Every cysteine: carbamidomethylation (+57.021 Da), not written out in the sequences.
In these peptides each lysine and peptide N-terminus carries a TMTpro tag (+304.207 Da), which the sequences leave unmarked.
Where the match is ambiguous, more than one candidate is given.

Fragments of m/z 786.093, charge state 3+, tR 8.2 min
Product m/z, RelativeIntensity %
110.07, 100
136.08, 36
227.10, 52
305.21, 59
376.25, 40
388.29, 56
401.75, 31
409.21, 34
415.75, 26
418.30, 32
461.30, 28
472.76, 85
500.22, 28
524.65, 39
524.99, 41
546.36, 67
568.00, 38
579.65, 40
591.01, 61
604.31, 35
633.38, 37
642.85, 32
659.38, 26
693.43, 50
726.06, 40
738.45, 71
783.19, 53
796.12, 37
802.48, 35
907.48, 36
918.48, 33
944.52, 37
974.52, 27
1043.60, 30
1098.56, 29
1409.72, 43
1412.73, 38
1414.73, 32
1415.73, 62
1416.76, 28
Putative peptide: LQFHNVKPECLEAY
Chance of being right: 0.99
Other contenders: none close
Modified residues: only the fixed ones; Molecular formula: C95[13C]14H168N22[15N]4O29S; Organism: Homo sapiens; Neutral mass: 2355.257 Da; Termini: one end was not made by the enzyme; Order not fixed by the main ion series: P8-Y14
Assigned peaks: [(110.07, "immonium H"), (136.08, "immonium Y"), (305.21, "whole tag"), (415.75, "b4++"), (418.30, "b1"), (472.76, "b5++"), (500.22, "int PECL"), (546.36, "b2"), (604.31, "y12+++"), (693.43, "b3"), (738.45, "b7++"), (944.52, "b5"), (1043.60, "b6"), (1412.73, "y9")]

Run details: The origin of the sample is Homo sapiens. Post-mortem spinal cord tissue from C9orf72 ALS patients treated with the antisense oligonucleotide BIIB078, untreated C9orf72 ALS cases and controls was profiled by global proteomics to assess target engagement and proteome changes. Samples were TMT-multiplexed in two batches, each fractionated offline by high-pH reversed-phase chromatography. Conditions of this sample: run type: fraction series; material: spinal cord tissue; extract: high-pH reversed-phase peptide fraction; fraction: 05. Cleavage enzyme: trypsin. Instrument = Orbitrap Astral; fragmentation = HCD.